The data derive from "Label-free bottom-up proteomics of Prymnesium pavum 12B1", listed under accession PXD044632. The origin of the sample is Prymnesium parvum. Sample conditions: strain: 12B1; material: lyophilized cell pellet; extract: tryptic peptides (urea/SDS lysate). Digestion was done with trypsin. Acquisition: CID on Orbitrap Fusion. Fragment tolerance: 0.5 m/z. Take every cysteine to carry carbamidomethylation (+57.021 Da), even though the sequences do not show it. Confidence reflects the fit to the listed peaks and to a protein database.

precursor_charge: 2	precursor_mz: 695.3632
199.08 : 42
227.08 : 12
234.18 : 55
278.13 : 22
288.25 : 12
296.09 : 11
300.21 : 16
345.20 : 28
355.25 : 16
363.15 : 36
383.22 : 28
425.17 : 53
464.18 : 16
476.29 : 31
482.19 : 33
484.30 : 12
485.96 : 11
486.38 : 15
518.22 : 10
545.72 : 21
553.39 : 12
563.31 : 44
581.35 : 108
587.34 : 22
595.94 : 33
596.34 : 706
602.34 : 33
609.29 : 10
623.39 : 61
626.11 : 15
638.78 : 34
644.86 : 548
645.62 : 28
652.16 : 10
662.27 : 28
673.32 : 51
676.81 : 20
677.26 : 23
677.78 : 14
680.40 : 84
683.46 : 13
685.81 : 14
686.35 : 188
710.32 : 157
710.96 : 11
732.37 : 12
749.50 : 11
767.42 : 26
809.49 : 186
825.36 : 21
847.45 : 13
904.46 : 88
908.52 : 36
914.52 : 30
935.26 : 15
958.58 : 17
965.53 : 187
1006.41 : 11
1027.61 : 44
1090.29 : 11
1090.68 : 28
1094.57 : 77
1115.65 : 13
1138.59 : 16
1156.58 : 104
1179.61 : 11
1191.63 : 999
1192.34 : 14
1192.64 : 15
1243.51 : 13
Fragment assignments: 199.08 [b2]; 234.18 [y2]; 278.13 [b3-H2O]; 345.20 [y3-H2O]; 363.15 [y3]; 425.17 [b4]; 476.29 [y4]; 482.19 [b5]; 563.31 [b6-H2O]; 581.35 [b6]; 587.34 [y11-H2O^2]; 596.34 [y11^2]; 623.39 [y5]; 644.86 [y12^2]; 662.27 [b7-H2O]; 680.40 [b7]; 686.35 [p-H2O^2]; 710.32 [y6]; 767.42 [b8]; 809.49 [y7]; 908.52 [y8]; 914.52 [b9]; 965.53 [y9]; 1027.61 [b10]; 1094.57 [y10]; 1156.58 [b11]; 1191.63 [y11]
Best match: TPPEGVVSFLESK
ID confidence: secure
PTMs: none | Formula: C63H100N14O21 | Calculated mass: 1388.7187 Da | Intensity explained: 83% | Cleavages seen: 11 of 12 | Protein's organism: Prymnesium parvum | Neutral mass: 1388.712 Da | Order not fixed by the main ion series: S12-K13